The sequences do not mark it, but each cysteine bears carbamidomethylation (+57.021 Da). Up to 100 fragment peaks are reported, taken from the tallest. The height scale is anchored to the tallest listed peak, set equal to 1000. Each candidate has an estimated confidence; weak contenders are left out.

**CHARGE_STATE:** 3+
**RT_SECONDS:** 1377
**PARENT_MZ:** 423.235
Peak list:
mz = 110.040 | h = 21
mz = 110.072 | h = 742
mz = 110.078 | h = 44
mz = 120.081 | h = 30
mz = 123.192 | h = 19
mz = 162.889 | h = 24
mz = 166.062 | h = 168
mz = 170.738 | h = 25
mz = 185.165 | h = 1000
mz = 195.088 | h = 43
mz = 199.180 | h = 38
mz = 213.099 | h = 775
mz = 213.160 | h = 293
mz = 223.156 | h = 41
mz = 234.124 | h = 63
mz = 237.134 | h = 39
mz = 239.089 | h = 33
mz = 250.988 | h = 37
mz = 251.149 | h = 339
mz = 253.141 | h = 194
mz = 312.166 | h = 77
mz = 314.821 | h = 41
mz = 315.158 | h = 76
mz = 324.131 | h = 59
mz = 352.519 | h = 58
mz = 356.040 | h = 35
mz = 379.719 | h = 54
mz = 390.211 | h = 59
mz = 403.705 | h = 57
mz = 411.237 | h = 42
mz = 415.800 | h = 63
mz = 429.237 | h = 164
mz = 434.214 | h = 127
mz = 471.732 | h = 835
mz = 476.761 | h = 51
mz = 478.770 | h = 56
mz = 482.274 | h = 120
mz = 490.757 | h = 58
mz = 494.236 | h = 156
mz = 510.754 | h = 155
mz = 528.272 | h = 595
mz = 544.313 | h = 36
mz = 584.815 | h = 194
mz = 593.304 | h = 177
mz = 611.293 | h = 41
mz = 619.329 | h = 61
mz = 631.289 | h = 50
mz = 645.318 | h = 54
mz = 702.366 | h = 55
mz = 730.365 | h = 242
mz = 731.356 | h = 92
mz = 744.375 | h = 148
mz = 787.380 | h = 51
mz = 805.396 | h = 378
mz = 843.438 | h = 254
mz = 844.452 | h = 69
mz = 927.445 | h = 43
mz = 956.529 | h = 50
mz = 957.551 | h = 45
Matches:
1. VILHGEHAVVHG (confidence 99%)
Explained intensity: 71%
Bond coverage: 9 of 11
Protein's organism: Homo sapiens
Stretches of unproven order: G5-E6, H11-G12
Annotated peaks:
* 185.165 = a2
* 471.732 = y9^2
* 213.099 = y2
* 110.072 = immonium H
* 528.272 = y10^2
* 805.396 = y8
* 251.149 = int. LH
* 213.160 = b2
* 730.365 = y7-H2O
* 584.815 = y11^2
* 429.237 = b8^2
* 482.274 = y5
* 312.166 = y3
* 619.329 = y6
* 390.211 = y11^3
* 324.131 = int. HGE
* 352.519 = y10^3
* 478.770 = b9^2
* 787.380 = y8-H2O
* 956.529 = b9
* 195.088 = y2-H2O
* 411.237 = y4
* 223.156 = int. LH-CO
* 314.821 = y9^3
* 237.134 = int. VH

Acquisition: Organism of origin: Homo sapiens. Peptide fragmentation: HCD.